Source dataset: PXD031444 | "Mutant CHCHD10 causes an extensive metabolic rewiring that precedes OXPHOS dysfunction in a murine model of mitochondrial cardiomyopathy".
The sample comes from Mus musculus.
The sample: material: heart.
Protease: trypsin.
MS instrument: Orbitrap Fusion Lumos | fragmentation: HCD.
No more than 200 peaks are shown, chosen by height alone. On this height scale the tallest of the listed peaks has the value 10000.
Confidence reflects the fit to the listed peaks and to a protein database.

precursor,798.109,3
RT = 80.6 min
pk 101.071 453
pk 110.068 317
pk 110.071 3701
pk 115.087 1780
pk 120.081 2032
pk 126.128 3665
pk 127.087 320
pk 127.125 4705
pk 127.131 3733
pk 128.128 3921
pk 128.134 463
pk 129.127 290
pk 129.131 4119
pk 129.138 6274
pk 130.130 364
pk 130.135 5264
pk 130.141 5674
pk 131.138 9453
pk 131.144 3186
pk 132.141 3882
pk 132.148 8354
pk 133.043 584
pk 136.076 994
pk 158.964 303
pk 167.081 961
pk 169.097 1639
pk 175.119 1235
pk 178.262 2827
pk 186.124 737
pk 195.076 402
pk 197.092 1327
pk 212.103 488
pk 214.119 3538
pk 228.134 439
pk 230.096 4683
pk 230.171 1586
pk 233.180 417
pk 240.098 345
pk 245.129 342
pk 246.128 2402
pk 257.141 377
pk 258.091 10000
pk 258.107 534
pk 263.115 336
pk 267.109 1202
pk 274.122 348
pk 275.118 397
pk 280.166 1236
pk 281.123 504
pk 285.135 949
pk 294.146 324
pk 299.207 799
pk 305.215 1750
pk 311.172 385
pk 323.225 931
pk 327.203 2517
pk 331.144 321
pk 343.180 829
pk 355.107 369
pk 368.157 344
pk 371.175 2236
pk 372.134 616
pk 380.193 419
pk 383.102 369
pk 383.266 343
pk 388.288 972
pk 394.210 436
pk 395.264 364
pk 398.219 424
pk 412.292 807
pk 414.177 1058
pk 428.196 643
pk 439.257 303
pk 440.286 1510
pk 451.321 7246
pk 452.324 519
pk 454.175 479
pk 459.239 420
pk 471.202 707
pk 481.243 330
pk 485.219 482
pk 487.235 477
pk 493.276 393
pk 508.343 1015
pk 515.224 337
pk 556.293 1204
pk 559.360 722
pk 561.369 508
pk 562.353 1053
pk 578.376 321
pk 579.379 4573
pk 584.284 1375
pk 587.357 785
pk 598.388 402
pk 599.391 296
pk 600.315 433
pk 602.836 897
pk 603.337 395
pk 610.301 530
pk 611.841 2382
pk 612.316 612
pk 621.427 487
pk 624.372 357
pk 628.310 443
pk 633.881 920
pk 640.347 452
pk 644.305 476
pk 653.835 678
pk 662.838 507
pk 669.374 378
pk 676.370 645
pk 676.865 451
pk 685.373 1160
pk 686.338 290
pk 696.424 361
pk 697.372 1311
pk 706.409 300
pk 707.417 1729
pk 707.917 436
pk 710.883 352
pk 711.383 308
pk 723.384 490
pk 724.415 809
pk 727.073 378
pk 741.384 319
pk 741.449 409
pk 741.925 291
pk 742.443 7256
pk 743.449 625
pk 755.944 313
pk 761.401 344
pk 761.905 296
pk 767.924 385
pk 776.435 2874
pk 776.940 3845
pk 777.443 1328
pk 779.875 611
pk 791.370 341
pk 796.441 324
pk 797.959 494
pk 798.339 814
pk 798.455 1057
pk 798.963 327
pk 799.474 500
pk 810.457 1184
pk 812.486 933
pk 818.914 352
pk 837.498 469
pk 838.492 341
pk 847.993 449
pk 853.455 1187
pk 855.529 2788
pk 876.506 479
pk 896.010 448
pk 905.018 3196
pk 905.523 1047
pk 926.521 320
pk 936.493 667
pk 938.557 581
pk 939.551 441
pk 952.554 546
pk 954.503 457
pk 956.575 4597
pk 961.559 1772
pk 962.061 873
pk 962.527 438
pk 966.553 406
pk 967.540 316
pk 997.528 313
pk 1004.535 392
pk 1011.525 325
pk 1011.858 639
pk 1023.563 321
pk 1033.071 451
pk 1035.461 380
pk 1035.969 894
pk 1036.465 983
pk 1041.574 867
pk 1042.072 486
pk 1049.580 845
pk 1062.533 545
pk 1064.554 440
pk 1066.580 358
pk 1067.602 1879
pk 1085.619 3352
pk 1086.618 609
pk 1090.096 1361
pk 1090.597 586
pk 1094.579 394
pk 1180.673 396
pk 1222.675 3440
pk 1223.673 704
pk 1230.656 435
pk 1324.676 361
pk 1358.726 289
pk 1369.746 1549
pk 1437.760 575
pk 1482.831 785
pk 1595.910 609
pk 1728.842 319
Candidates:
* VNPC[+57.0215]IGGVILFHETLYQK[+304.2071] (near certain)
Elemental formula: C104[13C]7H175N25[15N]2O29S | Monoisotopic mass: 2391.2945 Da | Intensity explained: 71% | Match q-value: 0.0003 | Observed mass: 2391.305 Da | Order taken from the database: V1-N2
Peak labels:
int PC[+57.0215]: 258.091
reporter: 131.138
reporter: 132.148
y3: 742.443
y1: 451.321
reporter: 129.138
reporter: 130.141
reporter: 130.135
reporter: 127.125
int PC[+57.0215]-CO: 230.096
y5: 956.575
y2: 579.379
reporter: 129.131
reporter: 128.128
reporter: 132.141
reporter: 127.131
imm. H: 110.071
reporter: 126.128
b2: 214.119
y7: 1222.675
y6: 1085.619
y13++: 905.018
reporter: 131.144
y4: 855.529
int IGGV: 327.203
int C[+57.0215]I-CO: 246.128
y7++: 611.841
int PC[+57.0215]I: 371.175
imm. F: 120.081
y6-H2O: 1067.602
y14++: 961.559
intact tag: 305.215
y8: 1369.746
b5: 584.284
y16++: 1090.096
b2-NH3: 197.092
a5: 556.293
int HE: 267.109
y8++: 685.373
int FHE: 414.177
y2-NH3: 562.353
y13++ 13C: 905.523
imm. Y: 136.076
int FH: 285.135
y7-H2O++: 602.836
y14++ 13C: 962.061
y15++: 1041.574
y9: 1482.831
a2: 186.124
b4: 471.202
y7 13C: 1223.673
y8-H2O++: 676.370
int PC[+57.0215]IG: 428.196
y3 13C: 743.449
int NPC[+57.0215]: 372.134
y6 13C: 1086.618
y10: 1595.910
y16++ 13C: 1090.597
imm. C(cam): 133.043
y5-H2O: 938.557
y14-H2O++: 952.554
y1 13C: 452.324
y2-H2O: 561.369
int NP: 212.103
y15++ 13C: 1042.072
int NPC[+57.0215]I: 485.219
b4-NH3: 454.175
y12++: 876.506
reporter: 128.134
imm. Q: 101.071
y11++: 847.993
y13-H2O++: 896.010
int IGG: 228.134
int LFH: 398.219
y7-H2O++ 13C: 603.337
b3: 311.172
y16+++: 727.073
int FH-CO: 257.141
reporter: 130.130
int C[+57.0215]I: 274.122
int HET: 368.157
int GVIL: 383.266
int FHET: 515.224
int HETL: 481.243
b3-NH3: 294.146
int C[+57.0215]IG: 331.144
b10: 1023.563
y9++: 741.925
reporter: 129.127